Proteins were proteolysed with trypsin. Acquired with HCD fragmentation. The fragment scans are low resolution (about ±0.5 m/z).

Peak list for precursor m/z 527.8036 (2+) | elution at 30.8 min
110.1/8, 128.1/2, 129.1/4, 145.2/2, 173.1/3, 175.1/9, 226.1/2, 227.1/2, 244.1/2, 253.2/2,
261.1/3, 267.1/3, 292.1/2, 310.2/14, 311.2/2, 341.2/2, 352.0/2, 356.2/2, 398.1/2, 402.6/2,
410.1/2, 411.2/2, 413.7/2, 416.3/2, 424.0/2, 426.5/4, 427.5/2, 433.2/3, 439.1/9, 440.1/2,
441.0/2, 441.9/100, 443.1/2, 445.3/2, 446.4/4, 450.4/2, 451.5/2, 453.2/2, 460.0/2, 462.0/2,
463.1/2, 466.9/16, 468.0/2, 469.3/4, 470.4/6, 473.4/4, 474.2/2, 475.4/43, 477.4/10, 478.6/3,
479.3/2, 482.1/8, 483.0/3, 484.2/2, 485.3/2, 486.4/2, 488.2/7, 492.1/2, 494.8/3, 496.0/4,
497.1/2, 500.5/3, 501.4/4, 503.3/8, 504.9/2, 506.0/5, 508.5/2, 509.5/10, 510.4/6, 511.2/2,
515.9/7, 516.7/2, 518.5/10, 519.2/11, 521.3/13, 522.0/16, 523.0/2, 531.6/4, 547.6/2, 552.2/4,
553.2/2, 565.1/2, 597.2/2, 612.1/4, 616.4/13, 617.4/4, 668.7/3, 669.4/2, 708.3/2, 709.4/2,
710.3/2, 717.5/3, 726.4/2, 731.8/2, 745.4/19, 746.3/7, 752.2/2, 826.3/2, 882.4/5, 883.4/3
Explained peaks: 175.1 is y1; 416.3 is y3; 503.3 is y4; 616.4 is y5; 745.4 is y6; 441.9 is y7^2; 477.4 is y8^2; 173.1 is b2; 310.2 is b3; 439.1 is b4; 552.2 is b5; 485.3 is y4-H2O; 292.1 is b3-H2O; 145.2 is a2; 110.1 is Imm-H; 440.1 is b4 iso1; 553.2 is b5 iso1; 617.4 is y5 iso1; 746.3 is y6 iso1
Peptide call: TAHEISLKR [very strong]
Mods: none | Calculated monoisotopic mass: 1053.5931 Da | Intensity explained: 41% | Cleavages seen: 7 of 8 | Measured neutral mass: 1053.593 Da | Order taken from the database: L7-K8